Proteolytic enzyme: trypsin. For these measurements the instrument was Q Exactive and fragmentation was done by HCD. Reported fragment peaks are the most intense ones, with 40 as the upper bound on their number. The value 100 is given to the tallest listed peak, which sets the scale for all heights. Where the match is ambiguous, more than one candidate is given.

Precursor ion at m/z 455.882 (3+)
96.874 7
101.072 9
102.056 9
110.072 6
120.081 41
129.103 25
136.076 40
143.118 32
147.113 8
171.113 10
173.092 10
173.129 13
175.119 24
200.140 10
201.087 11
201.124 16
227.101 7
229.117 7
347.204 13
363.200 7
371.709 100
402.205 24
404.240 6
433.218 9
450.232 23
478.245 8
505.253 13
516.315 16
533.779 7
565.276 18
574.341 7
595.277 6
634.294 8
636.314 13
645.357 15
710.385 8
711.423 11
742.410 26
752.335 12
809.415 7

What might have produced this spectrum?
  AEEAESLASMTAR, secure

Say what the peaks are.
{"175.119": "y1", "347.204": "y3", "478.245": "y4", "565.276": "y5", "636.314": "y6", "201.087": "b2", "173.092": "a2", "102.056": "Imm-E"}
Likely also present: RFEFDGYSSTR (3+), giving y3 363.200, b3 433.218, y4 450.232, b6 752.335